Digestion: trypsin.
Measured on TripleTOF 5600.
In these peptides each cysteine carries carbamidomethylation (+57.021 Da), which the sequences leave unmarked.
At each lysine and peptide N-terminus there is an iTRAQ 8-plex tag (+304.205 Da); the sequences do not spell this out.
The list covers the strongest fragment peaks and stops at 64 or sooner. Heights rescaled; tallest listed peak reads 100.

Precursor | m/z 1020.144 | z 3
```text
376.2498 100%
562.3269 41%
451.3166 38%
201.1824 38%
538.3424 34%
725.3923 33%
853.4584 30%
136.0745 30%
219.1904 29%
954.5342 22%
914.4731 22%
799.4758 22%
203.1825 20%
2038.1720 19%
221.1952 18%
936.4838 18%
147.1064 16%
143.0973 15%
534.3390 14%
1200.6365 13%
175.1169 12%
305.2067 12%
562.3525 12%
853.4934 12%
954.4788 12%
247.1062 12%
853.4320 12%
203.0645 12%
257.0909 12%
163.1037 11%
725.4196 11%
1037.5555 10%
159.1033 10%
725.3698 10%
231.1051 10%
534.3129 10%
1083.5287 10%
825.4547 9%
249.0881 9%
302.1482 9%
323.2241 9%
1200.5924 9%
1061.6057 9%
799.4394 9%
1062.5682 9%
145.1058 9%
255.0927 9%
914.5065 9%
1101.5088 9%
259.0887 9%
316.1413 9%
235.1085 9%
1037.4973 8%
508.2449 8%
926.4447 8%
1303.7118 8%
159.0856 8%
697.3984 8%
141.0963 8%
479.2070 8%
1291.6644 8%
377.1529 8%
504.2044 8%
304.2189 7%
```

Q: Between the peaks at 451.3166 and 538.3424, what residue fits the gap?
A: A residue mass of 87.0320, that of serine (S), matches the observed gap of 87.0258.

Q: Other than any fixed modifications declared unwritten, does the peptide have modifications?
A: Yes, the peptide bears oxidation on M6.

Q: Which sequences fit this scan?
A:
1) AWYQTM[+15.9949]VSDSDYTEFDNFSK	99%

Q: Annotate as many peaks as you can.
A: y1 451.32 | y2 538.34 | y4 799.48 | y5 914.47 | y8 1291.66 | b1 376.25 | b2 562.33 | b3 725.39 | b4 853.46 | b7 1200.59 | b5-H2O 936.48 | b6-H2O 1083.53 | a2 534.34 | a3 697.40 | a4 825.45 | internal SD 203.06 | internal FS 235.11 | internal TM[+15.9949] 249.09 | immonium Y 136.07

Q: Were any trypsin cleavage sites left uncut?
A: No missed cleavages.

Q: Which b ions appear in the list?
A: b1, b2, b3, b4 and b7.